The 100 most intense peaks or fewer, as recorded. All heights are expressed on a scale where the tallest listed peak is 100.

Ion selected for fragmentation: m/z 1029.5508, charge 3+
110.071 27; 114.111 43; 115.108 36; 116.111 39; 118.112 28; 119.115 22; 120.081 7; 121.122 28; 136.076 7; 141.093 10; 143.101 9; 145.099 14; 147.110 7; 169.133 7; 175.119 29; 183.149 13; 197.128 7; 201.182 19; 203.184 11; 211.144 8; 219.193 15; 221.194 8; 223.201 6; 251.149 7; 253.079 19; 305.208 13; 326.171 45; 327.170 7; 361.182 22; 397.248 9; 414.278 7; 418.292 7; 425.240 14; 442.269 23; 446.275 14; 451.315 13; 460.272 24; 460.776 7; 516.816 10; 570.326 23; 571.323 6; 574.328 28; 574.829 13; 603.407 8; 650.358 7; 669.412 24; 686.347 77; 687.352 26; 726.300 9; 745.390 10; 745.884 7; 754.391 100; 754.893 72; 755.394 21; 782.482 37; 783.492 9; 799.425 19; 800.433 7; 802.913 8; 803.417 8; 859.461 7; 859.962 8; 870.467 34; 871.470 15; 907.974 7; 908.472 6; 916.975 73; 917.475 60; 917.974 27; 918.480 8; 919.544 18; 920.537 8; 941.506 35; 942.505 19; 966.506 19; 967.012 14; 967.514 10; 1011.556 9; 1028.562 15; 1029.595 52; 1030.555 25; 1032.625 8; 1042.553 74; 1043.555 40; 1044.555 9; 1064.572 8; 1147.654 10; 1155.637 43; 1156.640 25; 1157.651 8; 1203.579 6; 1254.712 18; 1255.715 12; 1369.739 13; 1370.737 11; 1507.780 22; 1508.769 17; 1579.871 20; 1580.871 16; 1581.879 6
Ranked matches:
  [iTRAQ8plex]-HQVLHLDSTGDPLDVITAAIPVEGER | 99%
PTMs: an iTRAQ 8-plex tag on the N-terminus; Molecular formula: C128[13C]7H220N37[15N]O44; Cleavages seen: 18 of 25; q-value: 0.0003; From protein: SMP-30/Gluconolactonase/LRE-like region domain-containing protein (C7M84_024184, A0A3R7Q0A3); Position in protein: 53-78; Species: Penaeus vannamei; Precursor neutral mass: 3085.631 Da
Annotation: b11^2 (754.391) | y6 (686.347) | y10 (1042.553) | b14^2 (916.975) | b11^2 13C (754.893) | b14^2 13C (917.475) | int. DPL (326.171) | y11 (1155.637) | tag reporter (114.111) | y10 13C (1043.555) | tag reporter (116.111) | b4 (782.482) | tag reporter (115.108) | y9 (941.506) | y8 (870.467) | y1 (175.119) | tag reporter (121.122) | b7^2 (574.328) | tag reporter (118.112) | imm(H) (110.071) | b14^2 13C2 (917.974) | y6 13C (687.352) | y11 13C (1156.640) | b5^2 (460.272) | b1 (442.269) | b2 (570.326) | tag reporter (119.115) | y3 (361.182) | b11 (1507.780) | b11^2 13C2 (755.394) | y15 (1579.871) | b15^2 (966.506) | y7 (799.425) | y9 13C (942.505) | y12 (1254.712) | b5 (919.544) | y15 13C (1580.871) | y8 13C (871.470) | b15^2 13C (967.012) | int. PLDV (425.240) | y13 (1369.739) | b7^2 13C (574.829) | int. PL-CO (183.149) | y12 13C (1255.715) | y13 13C (1370.737) | b7 (1147.654) | b11-H2O^2 (745.390) | b6^2 (516.816) | b15^2 13C2 (967.514) | b4 13C (783.492) | y10 13C2 (1044.555) | int. PL (211.144) | b12^2 13C (803.417) | b12^2 (802.913) | b14^2 13C3 (918.480) | b17-H2O^2 (1064.572) | y11 13C2 (1157.651) | b13^2 13C (859.962) | b6 (1032.625) | int. PV-CO (169.133) | y7 13C (800.433) | b13^2 (859.461) | b5^2 13C (460.776) | b14-H2O^2 (907.974) | int. LH (251.149) | int. PV (197.128) | a1 (414.278) | b14-H2O^2 13C (908.472) | y15 13C2 (1581.879)

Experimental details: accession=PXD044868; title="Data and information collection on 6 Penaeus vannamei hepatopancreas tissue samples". The sample was obtained from Penaeus vannamei. The sample: material: hepatopancreas; treatment: white spot syndrome virus infection; time: 12 h post infection. Digestion was done with trypsin. Acquired on Q Exactive HF.